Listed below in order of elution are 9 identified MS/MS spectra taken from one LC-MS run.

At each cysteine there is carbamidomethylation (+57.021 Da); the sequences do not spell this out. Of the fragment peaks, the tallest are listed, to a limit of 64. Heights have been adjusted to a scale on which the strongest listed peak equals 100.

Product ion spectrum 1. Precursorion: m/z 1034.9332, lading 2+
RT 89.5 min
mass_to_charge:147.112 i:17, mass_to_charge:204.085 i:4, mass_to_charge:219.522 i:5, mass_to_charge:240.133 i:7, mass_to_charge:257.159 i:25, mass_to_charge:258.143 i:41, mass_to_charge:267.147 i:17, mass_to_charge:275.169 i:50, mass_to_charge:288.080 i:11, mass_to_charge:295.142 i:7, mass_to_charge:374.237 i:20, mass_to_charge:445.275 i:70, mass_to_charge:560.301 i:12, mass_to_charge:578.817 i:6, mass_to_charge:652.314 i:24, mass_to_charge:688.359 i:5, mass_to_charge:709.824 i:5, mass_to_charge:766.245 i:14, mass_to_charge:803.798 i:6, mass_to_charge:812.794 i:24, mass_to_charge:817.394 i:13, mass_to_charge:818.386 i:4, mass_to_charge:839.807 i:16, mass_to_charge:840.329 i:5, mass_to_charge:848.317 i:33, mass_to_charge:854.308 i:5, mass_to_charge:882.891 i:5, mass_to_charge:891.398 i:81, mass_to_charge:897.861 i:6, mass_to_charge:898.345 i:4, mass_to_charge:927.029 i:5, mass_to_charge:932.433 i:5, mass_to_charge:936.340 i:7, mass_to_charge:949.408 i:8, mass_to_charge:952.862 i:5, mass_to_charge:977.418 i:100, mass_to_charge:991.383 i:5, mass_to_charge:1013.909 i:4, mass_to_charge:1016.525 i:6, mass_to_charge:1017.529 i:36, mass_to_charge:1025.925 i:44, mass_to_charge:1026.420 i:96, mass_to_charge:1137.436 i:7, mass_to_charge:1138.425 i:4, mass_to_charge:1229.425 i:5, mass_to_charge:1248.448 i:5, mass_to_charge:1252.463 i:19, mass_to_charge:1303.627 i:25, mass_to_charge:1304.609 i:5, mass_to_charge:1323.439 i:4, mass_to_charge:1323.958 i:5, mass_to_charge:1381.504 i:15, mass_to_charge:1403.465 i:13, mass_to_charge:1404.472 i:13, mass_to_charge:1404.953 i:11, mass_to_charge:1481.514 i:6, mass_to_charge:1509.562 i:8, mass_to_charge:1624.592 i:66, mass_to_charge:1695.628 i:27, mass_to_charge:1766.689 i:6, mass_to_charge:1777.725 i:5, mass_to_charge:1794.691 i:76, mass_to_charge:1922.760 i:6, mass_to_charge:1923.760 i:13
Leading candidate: DGDFSEDQSRDEQDAVQK [near certain, 99%]
Theoretical neutral mass: 2067.8617 Da; Explained intensity: 81%; Backbone bonds with an ion: 12 of 17; Order taken from the database: G2-D3, F4-E6, Q8-R10
Fragment matches: 147.112 -> y1 | 275.169 -> y2 | 374.237 -> y3 | 445.275 -> y4 | 560.301 -> y5 | 688.359 -> y6 | 817.394 -> y7 | 932.433 -> y8 | 1303.627 -> y11 | 652.314 -> y11^2 | 709.824 -> y12^2 | 891.398 -> y15^2 | 977.418 -> y17^2 | 288.080 -> b3 | 766.245 -> b7 | 1137.436 -> b10 | 1252.463 -> b11 | 1381.504 -> b12 | 1509.562 -> b13 | 1624.592 -> b14 | 812.794 -> b14^2 | 1695.628 -> b15 | 848.317 -> b15^2 | 1794.691 -> b16 | 1922.760 -> b17 | 257.159 -> y2-H2O | 258.143 -> y2-NH3 | 803.798 -> b14-H2O^2 | 839.807 -> b15-NH3^2 | 1766.689 -> a16 | 1025.925 -> parent-H2O^2 | 1026.420 -> parent-NH3^2 | 1923.760 -> b17+i

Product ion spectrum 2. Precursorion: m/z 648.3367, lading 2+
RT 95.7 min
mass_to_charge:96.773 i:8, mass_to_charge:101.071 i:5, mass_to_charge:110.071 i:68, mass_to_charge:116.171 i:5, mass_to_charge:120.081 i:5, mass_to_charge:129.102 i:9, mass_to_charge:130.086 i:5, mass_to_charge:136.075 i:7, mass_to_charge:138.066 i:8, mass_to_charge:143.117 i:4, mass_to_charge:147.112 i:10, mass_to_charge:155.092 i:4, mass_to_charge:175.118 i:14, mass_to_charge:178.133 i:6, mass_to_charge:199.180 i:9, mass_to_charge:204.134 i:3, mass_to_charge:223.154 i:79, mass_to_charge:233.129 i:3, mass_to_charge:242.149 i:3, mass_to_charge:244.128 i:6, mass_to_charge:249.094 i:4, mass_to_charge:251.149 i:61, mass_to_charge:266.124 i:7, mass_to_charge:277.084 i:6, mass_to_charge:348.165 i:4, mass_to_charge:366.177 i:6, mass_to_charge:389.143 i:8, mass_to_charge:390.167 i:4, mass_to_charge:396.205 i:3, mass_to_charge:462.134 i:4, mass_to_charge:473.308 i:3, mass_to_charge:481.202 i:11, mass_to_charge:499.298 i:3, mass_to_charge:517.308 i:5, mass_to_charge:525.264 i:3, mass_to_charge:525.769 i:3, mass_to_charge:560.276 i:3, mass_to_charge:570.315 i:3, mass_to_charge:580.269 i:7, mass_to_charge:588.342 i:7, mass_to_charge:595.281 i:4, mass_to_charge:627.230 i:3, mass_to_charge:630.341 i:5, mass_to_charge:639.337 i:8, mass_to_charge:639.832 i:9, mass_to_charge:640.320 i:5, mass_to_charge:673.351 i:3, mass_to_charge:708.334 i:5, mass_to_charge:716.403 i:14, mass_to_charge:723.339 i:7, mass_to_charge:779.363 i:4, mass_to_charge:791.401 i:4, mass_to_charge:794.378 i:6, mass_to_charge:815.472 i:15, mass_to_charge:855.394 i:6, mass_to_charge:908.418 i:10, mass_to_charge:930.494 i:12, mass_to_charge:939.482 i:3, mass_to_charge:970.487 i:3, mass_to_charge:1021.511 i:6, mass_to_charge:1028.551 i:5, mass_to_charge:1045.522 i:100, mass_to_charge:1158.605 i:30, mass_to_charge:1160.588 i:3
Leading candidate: HIDDVQATLQR [near certain, 99%]
Theoretical neutral mass: 1294.6630 Da; Explained intensity: 67%; Backbone bonds with an ion: 8 of 10; Order taken from the database: T8-Q10
Fragment matches: 175.118 -> y1 | 517.308 -> y4 | 588.342 -> y5 | 716.403 -> y6 | 815.472 -> y7 | 930.494 -> y8 | 1045.522 -> y9 | 1158.605 -> y10 | 251.149 -> b2 | 366.177 -> b3 | 481.202 -> b4 | 580.269 -> b5 | 708.334 -> b6 | 779.363 -> b7 | 499.298 -> y4-H2O | 348.165 -> b3-H2O | 223.154 -> a2 | 639.337 -> parent-H2O^2 | 242.149 -> internal LQ | 101.071 -> Imm-Q | 110.071 -> Imm-H

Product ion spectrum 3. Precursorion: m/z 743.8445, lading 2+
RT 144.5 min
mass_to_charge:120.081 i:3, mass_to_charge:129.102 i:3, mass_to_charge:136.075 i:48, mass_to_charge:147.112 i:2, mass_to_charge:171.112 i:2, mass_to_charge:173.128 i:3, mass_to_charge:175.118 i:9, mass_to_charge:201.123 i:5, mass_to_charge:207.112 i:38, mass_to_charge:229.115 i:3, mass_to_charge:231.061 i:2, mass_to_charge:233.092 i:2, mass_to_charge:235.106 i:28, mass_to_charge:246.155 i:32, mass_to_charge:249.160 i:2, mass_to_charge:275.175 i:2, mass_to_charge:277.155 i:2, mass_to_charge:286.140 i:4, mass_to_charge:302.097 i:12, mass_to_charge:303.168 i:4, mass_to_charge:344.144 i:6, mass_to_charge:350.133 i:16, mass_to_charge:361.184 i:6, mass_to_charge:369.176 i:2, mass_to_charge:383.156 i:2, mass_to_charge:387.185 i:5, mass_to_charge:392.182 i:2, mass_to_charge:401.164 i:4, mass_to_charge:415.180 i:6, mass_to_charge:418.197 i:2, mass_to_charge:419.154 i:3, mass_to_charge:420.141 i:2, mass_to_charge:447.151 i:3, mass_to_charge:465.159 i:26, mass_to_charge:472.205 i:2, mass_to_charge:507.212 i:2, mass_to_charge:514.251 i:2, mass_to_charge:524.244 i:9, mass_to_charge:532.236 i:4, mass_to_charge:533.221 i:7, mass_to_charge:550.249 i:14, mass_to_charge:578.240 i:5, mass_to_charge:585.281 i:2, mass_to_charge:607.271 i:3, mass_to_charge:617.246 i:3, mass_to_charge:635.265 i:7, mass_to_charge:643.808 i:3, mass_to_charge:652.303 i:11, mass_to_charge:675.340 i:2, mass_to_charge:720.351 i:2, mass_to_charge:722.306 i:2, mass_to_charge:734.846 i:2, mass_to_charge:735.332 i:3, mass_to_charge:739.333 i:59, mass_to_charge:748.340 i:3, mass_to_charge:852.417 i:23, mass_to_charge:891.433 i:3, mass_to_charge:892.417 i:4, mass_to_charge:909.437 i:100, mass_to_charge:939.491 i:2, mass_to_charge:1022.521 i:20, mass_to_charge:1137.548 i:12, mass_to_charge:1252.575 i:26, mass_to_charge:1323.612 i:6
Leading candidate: YADDLGLSQYDAR [near certain, 99%]
Theoretical neutral mass: 1485.6736 Da; Explained intensity: 89%; Backbone bonds with an ion: 12 of 12; Order taken from the database: none
Fragment matches: 175.118 -> y1 | 246.155 -> y2 | 361.184 -> y3 | 524.244 -> y4 | 652.303 -> y5 | 739.333 -> y6 | 852.417 -> y7 | 909.437 -> y8 | 1022.521 -> y9 | 1137.548 -> y10 | 1252.575 -> y11 | 1323.612 -> y12 | 235.106 -> b2 | 350.133 -> b3 | 465.159 -> b4 | 578.240 -> b5 | 635.265 -> b6 | 748.340 -> b7 | 722.306 -> y6-NH3 | 418.197 -> y7-NH3^2 | 891.433 -> y8-H2O | 892.417 -> y8-NH3 | 447.151 -> b4-H2O | 207.112 -> a2 | 550.249 -> a5 | 607.271 -> a6 | 720.351 -> a7 | 735.332 -> parent-NH3^2 | 171.112 -> internal LG | 173.128 -> internal LS-CO | 201.123 -> internal LS | 229.115 -> internal DL | 231.061 -> internal DD | 286.140 -> internal DLG | 302.097 -> internal ADD | 344.144 -> internal DDL | 401.164 -> internal DDLG | 415.180 -> internal ADDL | 136.075 -> Imm-Y

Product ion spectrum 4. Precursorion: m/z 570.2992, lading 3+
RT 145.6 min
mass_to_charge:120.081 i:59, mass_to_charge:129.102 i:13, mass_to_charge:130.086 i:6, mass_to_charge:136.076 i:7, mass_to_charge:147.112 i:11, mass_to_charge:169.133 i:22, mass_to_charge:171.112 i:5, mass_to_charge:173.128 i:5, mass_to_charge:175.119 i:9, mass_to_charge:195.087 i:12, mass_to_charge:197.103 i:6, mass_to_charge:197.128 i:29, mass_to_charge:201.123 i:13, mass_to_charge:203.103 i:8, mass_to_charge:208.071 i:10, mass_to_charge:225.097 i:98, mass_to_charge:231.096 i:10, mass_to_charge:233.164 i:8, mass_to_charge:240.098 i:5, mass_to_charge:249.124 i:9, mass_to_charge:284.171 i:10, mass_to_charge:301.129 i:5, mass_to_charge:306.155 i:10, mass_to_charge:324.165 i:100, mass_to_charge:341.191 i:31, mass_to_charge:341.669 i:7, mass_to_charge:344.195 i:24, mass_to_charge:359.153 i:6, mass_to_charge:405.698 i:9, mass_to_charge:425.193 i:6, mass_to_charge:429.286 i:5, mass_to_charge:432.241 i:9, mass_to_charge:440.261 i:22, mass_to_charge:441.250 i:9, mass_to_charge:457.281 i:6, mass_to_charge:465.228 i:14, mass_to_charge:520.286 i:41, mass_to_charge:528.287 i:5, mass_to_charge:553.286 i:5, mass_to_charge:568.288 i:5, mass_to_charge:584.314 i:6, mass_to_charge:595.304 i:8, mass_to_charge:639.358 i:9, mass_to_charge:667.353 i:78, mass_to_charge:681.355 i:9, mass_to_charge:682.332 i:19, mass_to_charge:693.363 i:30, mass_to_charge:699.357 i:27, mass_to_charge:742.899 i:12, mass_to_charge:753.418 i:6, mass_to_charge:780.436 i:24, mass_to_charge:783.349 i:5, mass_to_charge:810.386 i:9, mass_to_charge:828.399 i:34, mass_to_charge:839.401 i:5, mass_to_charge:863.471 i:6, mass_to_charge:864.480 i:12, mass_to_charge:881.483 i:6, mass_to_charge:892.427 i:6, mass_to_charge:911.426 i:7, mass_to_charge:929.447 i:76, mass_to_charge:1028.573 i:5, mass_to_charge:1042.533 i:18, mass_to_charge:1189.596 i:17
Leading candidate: SHVPVFITEQMVGHK [near certain, 99%]
Theoretical neutral mass: 1707.8767 Da; Explained intensity: 86%; Backbone bonds with an ion: 11 of 14; Order taken from the database: S1-H2, P4-V5, Q10-M11
Fragment matches: 147.112 -> y1 | 284.171 -> y2 | 341.191 -> y3 | 440.261 -> y4 | 699.357 -> y6 | 828.399 -> y7 | 929.447 -> y8 | 465.228 -> y8^2 | 1042.533 -> y9 | 1189.596 -> y10 | 595.304 -> y10^2 | 693.363 -> y12^2 | 742.899 -> y13^2 | 225.097 -> b2 | 324.165 -> b3 | 520.286 -> b5 | 667.353 -> b6 | 780.436 -> b7 | 881.483 -> b8 | 441.250 -> b8^2 | 129.102 -> y1-H2O | 130.086 -> y1-NH3 | 682.332 -> y6-NH3 | 341.669 -> y6-NH3^2 | 810.386 -> y7-H2O | 405.698 -> y7-H2O^2 | 306.155 -> b3-H2O | 863.471 -> b8-H2O | 432.241 -> b8-H2O^2 | 197.103 -> a2 | 639.358 -> a6 | 169.133 -> internal VP-CO | 195.087 -> internal GH | 197.128 -> internal VP | 203.103 -> internal TE-CO | 231.096 -> internal TE | 344.195 -> internal PVF | 359.153 -> internal TEQ | 425.193 -> internal MVGH | 457.281 -> internal PVFI | 120.081 -> Imm-F

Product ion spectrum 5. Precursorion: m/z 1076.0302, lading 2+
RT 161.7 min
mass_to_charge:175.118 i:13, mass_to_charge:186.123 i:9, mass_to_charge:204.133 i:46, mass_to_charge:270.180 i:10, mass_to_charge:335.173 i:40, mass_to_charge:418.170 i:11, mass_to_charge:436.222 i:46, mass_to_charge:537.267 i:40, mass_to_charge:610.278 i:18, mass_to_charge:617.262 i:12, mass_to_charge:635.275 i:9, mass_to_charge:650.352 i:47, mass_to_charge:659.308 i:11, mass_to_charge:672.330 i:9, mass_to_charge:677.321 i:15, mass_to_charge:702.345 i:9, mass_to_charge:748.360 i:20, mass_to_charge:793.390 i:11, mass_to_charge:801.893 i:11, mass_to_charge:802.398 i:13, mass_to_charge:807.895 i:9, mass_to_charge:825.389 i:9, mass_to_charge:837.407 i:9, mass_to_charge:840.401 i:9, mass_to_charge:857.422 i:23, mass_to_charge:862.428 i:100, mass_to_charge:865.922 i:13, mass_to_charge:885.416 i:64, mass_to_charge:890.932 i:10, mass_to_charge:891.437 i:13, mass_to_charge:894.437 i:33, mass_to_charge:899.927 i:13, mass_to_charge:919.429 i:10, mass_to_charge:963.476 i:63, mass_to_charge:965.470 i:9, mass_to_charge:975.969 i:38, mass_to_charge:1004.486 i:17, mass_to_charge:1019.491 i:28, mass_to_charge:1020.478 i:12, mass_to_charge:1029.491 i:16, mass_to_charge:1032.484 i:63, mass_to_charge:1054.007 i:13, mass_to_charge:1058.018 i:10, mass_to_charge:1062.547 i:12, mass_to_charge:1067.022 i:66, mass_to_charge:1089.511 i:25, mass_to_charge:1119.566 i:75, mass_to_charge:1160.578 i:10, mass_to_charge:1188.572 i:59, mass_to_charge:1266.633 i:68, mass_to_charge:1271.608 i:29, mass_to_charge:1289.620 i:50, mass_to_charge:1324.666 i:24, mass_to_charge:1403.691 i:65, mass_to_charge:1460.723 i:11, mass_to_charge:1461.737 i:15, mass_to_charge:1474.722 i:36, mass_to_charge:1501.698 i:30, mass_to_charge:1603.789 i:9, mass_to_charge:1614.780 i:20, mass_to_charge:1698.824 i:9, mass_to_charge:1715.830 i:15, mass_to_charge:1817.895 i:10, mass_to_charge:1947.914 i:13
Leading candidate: ISYGGAQAHFGVTPDLTTMGK [near certain, 99%]
Theoretical neutral mass: 2150.0466 Da; Explained intensity: 83%; Backbone bonds with an ion: 18 of 20; Order taken from the database: P14-D15, G20-K21
Fragment matches: 204.133 -> y2 | 335.173 -> y3 | 436.222 -> y4 | 537.267 -> y5 | 650.352 -> y6 | 862.428 -> y8 | 963.476 -> y9 | 1062.547 -> y10 | 1119.566 -> y11 | 1266.633 -> y12 | 1403.691 -> y13 | 702.345 -> y13^2 | 1474.722 -> y14 | 801.893 -> y15^2 | 837.407 -> y16^2 | 865.922 -> y17^2 | 894.437 -> y18^2 | 975.969 -> y19^2 | 1019.491 -> y20^2 | 677.321 -> b7 | 748.360 -> b8 | 885.416 -> b9 | 1032.484 -> b10 | 1089.511 -> b11 | 1188.572 -> b12 | 1289.620 -> b13 | 1501.698 -> b15 | 1614.780 -> b16 | 807.895 -> b16^2 | 1715.830 -> b17 | 1947.914 -> b19 | 186.123 -> y2-H2O | 793.390 -> y15-NH3^2 | 659.308 -> b7-H2O | 1271.608 -> b13-H2O | 857.422 -> a9 | 1004.486 -> a10 | 1160.578 -> a12 | 1067.022 -> parent-H2O^2 | 802.398 -> y15^2+i

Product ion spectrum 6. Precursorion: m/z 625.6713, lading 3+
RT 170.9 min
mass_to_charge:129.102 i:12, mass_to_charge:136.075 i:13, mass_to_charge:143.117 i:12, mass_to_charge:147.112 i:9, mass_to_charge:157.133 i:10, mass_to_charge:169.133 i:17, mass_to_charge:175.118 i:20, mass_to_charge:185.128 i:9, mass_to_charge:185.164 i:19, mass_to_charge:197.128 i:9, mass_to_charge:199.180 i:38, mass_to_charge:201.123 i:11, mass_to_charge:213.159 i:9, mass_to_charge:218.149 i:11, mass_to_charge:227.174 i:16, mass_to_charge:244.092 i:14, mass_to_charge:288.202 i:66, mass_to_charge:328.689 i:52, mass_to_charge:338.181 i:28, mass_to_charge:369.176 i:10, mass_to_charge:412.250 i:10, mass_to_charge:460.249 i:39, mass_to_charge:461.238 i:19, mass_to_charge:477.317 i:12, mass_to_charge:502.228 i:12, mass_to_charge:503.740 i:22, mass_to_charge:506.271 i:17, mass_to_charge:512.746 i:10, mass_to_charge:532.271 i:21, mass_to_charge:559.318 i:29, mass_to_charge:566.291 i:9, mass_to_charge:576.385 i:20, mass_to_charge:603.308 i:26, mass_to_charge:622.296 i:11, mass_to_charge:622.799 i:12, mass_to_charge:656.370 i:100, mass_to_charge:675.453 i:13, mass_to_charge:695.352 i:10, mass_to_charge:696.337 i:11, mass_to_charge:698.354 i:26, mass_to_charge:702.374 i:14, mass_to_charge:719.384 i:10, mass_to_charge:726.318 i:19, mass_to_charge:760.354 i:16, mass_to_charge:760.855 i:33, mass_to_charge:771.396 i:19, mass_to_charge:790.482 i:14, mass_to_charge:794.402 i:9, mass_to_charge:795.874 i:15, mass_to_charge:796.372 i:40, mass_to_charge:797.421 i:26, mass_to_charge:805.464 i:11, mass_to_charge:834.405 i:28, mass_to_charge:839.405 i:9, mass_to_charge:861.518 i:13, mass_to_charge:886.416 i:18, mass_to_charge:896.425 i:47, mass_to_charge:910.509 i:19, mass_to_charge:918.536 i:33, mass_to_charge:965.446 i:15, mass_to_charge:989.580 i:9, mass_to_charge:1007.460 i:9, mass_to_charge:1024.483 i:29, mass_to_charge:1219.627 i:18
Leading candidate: LLIHVVDAGADDPVGDLR [near certain, 99%]
Theoretical neutral mass: 1873.9898 Da; Explained intensity: 46%; Backbone bonds with an ion: 14 of 17; Order taken from the database: I3-H4, G15-D16
Fragment matches: 175.118 -> y1 | 288.202 -> y2 | 460.249 -> y4 | 559.318 -> y5 | 656.370 -> y6 | 328.689 -> y6^2 | 771.396 -> y7 | 886.416 -> y8 | 227.174 -> b2 | 477.317 -> b4 | 576.385 -> b5 | 675.453 -> b6 | 790.482 -> b7 | 861.518 -> b8 | 918.536 -> b9 | 989.580 -> b10 | 1219.627 -> b12 | 794.402 -> b16^2 | 199.180 -> a2 | 169.133 -> internal PV-CO | 197.128 -> internal PV | 244.092 -> internal DAG | 369.176 -> internal DPVG
Likely also present: LLQGLCLDYR, charge 2, m/z 625.83; its peaks: 338.181 -> y2 | 566.291 -> y4 | 726.318 -> y5 | 839.405 -> y6 | 896.425 -> y7 | 1024.483 -> y8

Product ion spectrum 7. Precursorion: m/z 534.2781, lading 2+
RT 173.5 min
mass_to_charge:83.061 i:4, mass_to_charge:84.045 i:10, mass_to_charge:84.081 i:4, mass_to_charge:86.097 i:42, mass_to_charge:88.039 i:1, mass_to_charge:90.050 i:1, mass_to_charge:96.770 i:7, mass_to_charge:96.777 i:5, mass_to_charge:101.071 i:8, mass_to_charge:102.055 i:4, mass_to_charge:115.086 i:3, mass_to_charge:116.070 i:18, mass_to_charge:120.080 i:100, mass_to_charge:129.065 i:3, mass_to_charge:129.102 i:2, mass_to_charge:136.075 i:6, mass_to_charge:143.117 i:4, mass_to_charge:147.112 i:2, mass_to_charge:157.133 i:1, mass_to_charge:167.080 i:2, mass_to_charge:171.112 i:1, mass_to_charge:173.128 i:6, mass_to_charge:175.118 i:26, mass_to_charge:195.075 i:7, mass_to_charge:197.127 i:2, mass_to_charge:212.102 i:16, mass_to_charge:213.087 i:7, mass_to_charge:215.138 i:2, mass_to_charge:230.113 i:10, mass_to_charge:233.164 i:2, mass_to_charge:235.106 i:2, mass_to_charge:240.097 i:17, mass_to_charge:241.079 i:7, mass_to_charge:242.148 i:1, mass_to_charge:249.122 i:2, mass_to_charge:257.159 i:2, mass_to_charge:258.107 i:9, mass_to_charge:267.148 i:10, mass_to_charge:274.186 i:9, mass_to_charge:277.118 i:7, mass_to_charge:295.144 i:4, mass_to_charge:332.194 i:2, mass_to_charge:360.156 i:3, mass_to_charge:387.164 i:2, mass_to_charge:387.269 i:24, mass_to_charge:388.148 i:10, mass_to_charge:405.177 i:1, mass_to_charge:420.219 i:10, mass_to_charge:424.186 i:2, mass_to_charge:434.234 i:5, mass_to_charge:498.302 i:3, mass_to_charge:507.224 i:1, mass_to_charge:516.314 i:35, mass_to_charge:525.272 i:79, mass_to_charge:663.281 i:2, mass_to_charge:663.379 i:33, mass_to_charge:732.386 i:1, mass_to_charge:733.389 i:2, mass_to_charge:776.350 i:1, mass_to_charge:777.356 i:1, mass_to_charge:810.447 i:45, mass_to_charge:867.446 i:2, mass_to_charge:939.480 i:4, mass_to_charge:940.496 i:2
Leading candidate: QEFFELVR [near certain, 99%]
Theoretical neutral mass: 1066.5447 Da; Explained intensity: 78%; Backbone bonds with an ion: 6 of 7; Order taken from the database: Q1-E2
Fragment matches: 175.118 -> y1 | 274.186 -> y2 | 387.269 -> y3 | 516.314 -> y4 | 663.379 -> y5 | 332.194 -> y5^2 | 810.447 -> y6 | 258.107 -> b2 | 405.177 -> b3 | 257.159 -> y2-NH3 | 498.302 -> y4-H2O | 240.097 -> b2-H2O | 241.079 -> b2-NH3 | 387.164 -> b3-H2O | 388.148 -> b3-NH3 | 101.071 -> a1 | 230.113 -> a2 | 525.272 -> parent-H2O^2 | 249.122 -> internal EF-CO | 267.148 -> internal FF-CO | 277.118 -> internal EF | 295.144 -> internal FF | 424.186 -> internal EFF | 84.045 -> Imm-E-H2O | 86.097 -> Imm-L/I | 102.055 -> Imm-E | 120.080 -> Imm-F

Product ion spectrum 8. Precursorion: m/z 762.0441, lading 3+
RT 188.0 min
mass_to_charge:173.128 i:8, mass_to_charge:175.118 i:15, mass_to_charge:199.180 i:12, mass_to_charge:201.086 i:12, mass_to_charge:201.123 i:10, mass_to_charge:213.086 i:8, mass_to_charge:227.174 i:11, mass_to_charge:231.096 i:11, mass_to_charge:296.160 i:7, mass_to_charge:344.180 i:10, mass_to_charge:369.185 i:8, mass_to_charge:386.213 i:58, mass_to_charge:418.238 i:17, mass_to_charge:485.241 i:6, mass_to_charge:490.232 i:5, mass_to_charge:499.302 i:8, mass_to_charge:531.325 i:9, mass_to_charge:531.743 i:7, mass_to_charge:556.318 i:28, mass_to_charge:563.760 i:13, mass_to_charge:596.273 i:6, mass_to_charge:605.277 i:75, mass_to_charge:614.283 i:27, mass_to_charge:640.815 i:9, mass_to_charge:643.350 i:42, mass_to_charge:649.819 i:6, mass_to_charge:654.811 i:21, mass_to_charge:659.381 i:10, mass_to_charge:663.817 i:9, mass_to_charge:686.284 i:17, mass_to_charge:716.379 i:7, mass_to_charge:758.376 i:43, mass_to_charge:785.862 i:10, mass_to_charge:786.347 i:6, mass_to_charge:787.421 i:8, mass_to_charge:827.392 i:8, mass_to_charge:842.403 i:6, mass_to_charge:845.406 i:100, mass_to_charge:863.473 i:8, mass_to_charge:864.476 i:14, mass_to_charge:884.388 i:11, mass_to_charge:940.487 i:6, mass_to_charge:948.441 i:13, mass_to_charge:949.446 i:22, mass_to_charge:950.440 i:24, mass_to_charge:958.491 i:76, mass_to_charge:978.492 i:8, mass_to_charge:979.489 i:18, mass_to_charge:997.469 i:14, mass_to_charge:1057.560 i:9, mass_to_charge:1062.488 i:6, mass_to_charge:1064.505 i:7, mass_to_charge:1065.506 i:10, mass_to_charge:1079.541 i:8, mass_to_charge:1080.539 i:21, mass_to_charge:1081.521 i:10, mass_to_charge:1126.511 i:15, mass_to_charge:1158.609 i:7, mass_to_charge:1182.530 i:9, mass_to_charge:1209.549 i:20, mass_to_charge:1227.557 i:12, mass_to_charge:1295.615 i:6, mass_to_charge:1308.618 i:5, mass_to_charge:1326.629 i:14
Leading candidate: FGGESHAPTLETVLSDSGLPNR [near certain, 99%]
Theoretical neutral mass: 2283.1131 Da; Explained intensity: 67%; Backbone bonds with an ion: 12 of 21; Order taken from the database: F1-A7, P8-T9, G18-L19, P20-N21
Fragment matches: 175.118 -> y1 | 386.213 -> y3 | 556.318 -> y5 | 643.350 -> y6 | 758.376 -> y7 | 845.406 -> y8 | 958.491 -> y9 | 1057.560 -> y10 | 1158.609 -> y11 | 686.284 -> b7 | 884.388 -> b9 | 997.469 -> b10 | 1126.511 -> b11 | 563.760 -> b11^2 | 1227.557 -> b12 | 614.283 -> b12^2 | 1326.629 -> b13 | 663.817 -> b13^2 | 369.185 -> y3-NH3 | 827.392 -> y8-H2O | 940.487 -> y9-H2O | 490.232 -> b10-H2O^2 | 1209.549 -> b12-H2O | 605.277 -> b12-H2O^2 | 1308.618 -> b13-H2O | 654.811 -> b13-H2O^2 | 173.128 -> internal TV-CO | 201.123 -> internal TV | 213.086 -> internal ET-H2O | 231.096 -> internal ET | 344.180 -> internal TLE

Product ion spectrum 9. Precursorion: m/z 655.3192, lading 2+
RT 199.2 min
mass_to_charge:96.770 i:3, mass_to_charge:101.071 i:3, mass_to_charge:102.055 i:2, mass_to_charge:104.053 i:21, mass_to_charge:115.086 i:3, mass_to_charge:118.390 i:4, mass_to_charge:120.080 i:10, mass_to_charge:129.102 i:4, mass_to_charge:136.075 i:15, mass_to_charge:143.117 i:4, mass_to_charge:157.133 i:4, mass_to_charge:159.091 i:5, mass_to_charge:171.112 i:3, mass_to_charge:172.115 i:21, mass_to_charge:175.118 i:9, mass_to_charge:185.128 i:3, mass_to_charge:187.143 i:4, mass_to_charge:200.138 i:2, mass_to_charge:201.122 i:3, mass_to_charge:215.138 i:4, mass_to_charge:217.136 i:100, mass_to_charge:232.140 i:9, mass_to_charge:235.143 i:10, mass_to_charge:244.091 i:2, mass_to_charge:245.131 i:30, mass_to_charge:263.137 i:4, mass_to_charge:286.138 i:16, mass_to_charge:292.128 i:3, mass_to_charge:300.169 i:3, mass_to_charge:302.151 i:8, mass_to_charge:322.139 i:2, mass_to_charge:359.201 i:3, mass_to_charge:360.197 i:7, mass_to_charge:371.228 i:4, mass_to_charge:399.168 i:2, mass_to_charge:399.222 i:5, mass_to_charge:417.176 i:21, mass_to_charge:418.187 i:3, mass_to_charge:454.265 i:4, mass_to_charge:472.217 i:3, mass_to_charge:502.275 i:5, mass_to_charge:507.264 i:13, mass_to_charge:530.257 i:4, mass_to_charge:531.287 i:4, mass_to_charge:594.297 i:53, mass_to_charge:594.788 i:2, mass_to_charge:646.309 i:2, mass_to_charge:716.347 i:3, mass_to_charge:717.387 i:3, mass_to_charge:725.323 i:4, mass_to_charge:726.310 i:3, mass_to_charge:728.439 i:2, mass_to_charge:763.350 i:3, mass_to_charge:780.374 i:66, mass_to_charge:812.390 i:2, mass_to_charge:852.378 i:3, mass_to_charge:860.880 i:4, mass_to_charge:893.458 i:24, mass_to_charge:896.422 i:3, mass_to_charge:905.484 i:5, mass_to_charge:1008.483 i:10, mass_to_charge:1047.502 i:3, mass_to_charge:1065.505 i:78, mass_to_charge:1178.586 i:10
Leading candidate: MLGDLWSFQGR [near certain, 99%]
Theoretical neutral mass: 1308.6285 Da; Explained intensity: 78%; Backbone bonds with an ion: 10 of 10; Order taken from the database: none
Fragment matches: 175.118 -> y1 | 232.140 -> y2 | 360.197 -> y3 | 507.264 -> y4 | 594.297 -> y5 | 780.374 -> y6 | 893.458 -> y7 | 1008.483 -> y8 | 1065.505 -> y9 | 1178.586 -> y10 | 245.131 -> b2 | 302.151 -> b3 | 417.176 -> b4 | 530.257 -> b5 | 716.347 -> b6 | 763.350 -> y6-NH3 | 1047.502 -> y9-H2O | 399.168 -> b4-H2O | 217.136 -> a2 | 646.309 -> parent-H2O^2 | 143.117 -> internal LG-CO | 171.112 -> internal LG | 286.138 -> internal LGD | 300.169 -> internal LW | 399.222 -> internal LGDL | 472.217 -> internal GDLW | 101.071 -> Imm-Q | 104.053 -> Imm-M | 120.080 -> Imm-F | 159.091 -> Imm-W

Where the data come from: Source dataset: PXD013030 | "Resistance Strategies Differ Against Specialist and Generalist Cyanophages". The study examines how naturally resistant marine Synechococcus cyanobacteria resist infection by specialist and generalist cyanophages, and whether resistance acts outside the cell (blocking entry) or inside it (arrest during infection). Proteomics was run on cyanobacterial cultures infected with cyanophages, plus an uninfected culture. The sample: organism: Synechococcus; treatment: cyanophage infection. Digestion: trypsin. Instrument and fragmentation method: Q Exactive, HCD.